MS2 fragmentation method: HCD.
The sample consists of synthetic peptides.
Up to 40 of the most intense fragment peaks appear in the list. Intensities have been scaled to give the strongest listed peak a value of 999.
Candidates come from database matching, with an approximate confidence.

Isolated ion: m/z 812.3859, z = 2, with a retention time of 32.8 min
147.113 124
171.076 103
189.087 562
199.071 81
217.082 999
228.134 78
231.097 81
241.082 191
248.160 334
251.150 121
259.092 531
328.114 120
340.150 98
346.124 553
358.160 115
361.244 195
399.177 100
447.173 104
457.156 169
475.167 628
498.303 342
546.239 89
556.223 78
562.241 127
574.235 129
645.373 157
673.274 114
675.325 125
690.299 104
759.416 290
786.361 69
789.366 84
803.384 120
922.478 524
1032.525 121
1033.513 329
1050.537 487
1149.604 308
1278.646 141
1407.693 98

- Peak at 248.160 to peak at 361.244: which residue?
  For a gap of 113.084, the match is leucine or isoleucine (L/I), with residue mass 113.084.

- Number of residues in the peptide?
  It has 13 residues.

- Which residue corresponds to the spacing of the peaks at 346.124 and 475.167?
  Peak-to-peak difference 129.043; matches glutamate (E), residue mass 129.043.

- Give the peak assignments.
  147.113 [y1 +K], 248.160 [y2 +T], 361.244 [y3 +I], 498.303 [y4 +H], 645.373 [y5 +F], 759.416 [y6 +N], 922.478 [y7 +Y], 1050.537 [y8 +Q], 1149.604 [y9 +V], 1278.646 [y10 +E], 1407.693 [y11 +E], 217.082 [b2 +SE], 346.124 [b3 +E], 475.167 [b4 +E], 574.235 [b5 +V], 1032.525 [y8-H2O], 1033.513 [y8-NH3], 199.071 [b2-H2O], 328.114 [b3-H2O], 457.156 [b4-H2O], 556.223 [b5-H2O], 189.087 [a2], 447.173 [a4], 546.239 [a5], 803.384 [precursor-H2O(2+)], 228.134 [VQ internal], 231.097 [EE-CO internal], 241.082 [EE-H2O internal], 251.150 [HI internal], 259.092 [EE internal], 340.150 [EEV-H2O internal], 358.160 [EEV internal], 399.177 [NFH internal], 562.241 [YNFH internal]

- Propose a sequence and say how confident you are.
  SEEEVQYNFHITK, probability 99%

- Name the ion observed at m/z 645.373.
  That's y5 at m/z 645.373, in other words the last 5 residues (FHITK), charge 1+.

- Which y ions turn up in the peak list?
  y1, y2, y3, y4, y5, y6, y7, y8, y9, y10 and y11.

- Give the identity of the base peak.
  The peak at m/z 217.082 is the ion b2, which here means the first 2 residues (SE), charge 1+.

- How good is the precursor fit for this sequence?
  The error is -0.2 ppm relative to the theoretical m/z of 812.3861.